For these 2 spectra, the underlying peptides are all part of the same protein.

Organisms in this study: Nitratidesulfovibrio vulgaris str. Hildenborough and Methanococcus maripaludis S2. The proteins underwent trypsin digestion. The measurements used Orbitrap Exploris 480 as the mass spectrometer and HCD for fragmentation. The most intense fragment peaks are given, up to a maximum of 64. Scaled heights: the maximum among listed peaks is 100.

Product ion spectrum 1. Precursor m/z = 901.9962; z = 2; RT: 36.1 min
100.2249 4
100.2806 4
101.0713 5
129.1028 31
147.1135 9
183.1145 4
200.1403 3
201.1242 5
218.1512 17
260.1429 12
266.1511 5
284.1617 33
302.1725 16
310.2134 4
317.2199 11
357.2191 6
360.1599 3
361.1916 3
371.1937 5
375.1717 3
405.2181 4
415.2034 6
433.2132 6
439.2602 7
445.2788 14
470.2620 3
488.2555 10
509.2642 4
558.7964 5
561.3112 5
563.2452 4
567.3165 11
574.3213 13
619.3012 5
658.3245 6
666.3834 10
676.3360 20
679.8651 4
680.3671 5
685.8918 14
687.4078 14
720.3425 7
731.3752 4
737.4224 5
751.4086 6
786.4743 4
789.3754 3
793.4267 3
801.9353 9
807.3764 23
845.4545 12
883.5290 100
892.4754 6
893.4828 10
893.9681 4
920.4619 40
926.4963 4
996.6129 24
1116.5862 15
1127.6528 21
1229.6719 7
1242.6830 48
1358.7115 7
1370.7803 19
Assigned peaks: 147.1135 -> y1 +K | 218.1512 -> y2 +A | 317.2199 -> y3 +V | 445.2788 -> y4 +Q | 574.3213 -> y5 +E | 687.4078 -> y6 +L | 786.4743 -> y7 +V | 883.5290 -> y8 +P | 996.6129 -> y9 +L | 1127.6528 -> y10 +M | 1242.6830 -> y11 +D | 1370.7803 -> y12 +K | 685.8918 -> y12++ | 751.4086 -> y13++ +M | 801.9353 -> y14++ +T | 845.4545 -> y15++ +S | 201.1242 -> b2 +IS | 302.1725 -> b3 +T | 433.2132 -> b4 +M | 561.3112 -> b5 +K | 676.3360 -> b6 +D | 807.3764 -> b7 +M | 920.4619 -> b8 +L | 509.2642 -> b9++ +P | 1116.5862 -> b10 +V | 558.7964 -> b10++ | 1229.6719 -> b11 +L | 1358.7115 -> b12 +E | 679.8651 -> b12++ | 793.4267 -> b14++ +QV | 129.1028 -> y1-H2O | 200.1403 -> y2-H2O | 183.1145 -> b2-H2O | 284.1617 -> b3-H2O | 415.2034 -> b4-H2O | 658.3245 -> b6-H2O | 405.2181 -> a4 | 893.4828 -> p-NH3++ | 260.1429 -> int(MK) | 310.2134 -> int(LPV) | 360.1599 -> int(DML) | 361.1916 -> int(TMK) | 371.1937 -> int(LEQ) | 375.1717 -> int(MKD) | 439.2602 -> int(PVLE) | 470.2620 -> int(VLEQ) | 488.2555 -> int(KDML) | 567.3165 -> int(PVLEQ) | 666.3834 -> int(PVLEQV) | 101.0713 -> imm(Q) | 680.3671 -> b12++ isotope
Rank 1: ISTMKDMLPVLEQVAK, 0.99

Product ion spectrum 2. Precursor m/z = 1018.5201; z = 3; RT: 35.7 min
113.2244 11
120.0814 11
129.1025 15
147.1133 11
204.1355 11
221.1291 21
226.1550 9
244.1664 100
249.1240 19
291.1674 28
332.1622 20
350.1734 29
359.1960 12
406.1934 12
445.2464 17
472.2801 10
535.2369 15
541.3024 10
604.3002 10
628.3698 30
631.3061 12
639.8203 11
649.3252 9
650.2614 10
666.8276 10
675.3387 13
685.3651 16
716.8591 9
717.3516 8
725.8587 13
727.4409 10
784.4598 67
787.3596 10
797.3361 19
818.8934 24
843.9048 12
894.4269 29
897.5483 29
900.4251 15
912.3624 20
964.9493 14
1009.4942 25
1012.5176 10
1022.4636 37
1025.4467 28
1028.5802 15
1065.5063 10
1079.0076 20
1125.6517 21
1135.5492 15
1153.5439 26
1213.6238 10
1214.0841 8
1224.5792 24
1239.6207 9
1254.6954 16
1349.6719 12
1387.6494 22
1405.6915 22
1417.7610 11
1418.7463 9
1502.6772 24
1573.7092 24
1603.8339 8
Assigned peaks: 147.1133 -> y1 +K | 244.1664 -> y2 +P | 359.1960 -> y3 +D | 472.2801 -> y4 +I | 628.3698 -> y6 +GV | 727.4409 -> y7 +V | 784.4598 -> y8 +G | 897.5483 -> y9 +I | 1125.6517 -> y11 +DL | 1254.6954 -> y12 +E | 1417.7610 -> y13 +Y | 1603.8339 -> y15 +GE | 685.3651 -> b6 | 604.3002 -> b11++ | 639.8203 -> b12++ +A | 1349.6719 -> b13 +A | 675.3387 -> b13++ | 725.8587 -> b14++ +T | 818.8934 -> b16++ +GE | 900.4251 -> b17++ +Y | 964.9493 -> b18++ +E | 1022.4636 -> b19++ +D | 1079.0076 -> b20++ +L | 1135.5492 -> b21++ +I | 1405.6915 -> b27++ | 129.1025 -> y1-H2O | 226.1550 -> y2-H2O | 631.3061 -> b12-NH3++ | 666.8276 -> b13-NH3++ | 716.8591 -> b14-H2O++ | 717.3516 -> b14-NH3++ | 1012.5176 -> p-H2O+++ | 120.0814 -> imm(F)
Rank 1: VREGKDGFGFNAATGEYEDLIGVGVIDPK, 0.99
Probably mixed in: TFTIADYAKLDFDEDSGK [z=2] - 204.1355 -> y2 | 249.1240 -> b2 | 291.1674 -> y3 | 350.1734 -> b3 | 406.1934 -> y4 | 535.2369 -> y5 | 649.3252 -> b6 | 797.3361 -> y7 | 912.3624 -> y8 | 1025.4467 -> y9 | 1153.5439 -> y10 | 1224.5792 -> y11 | 1387.6494 -> y12 | 1502.6772 -> y13 | 1573.7092 -> y14

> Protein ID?
Chaperonin GroEL (groEL, Q72AL6, Nitratidesulfovibrio vulgaris).

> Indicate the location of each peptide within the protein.
ISTMKDMLPVLEQVAK (227-242), VREGKDGFGFNAATGEYEDLIGVGVIDPK (469-497).

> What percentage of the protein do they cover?
Sequence coverage is 8% (45 of 547 residues).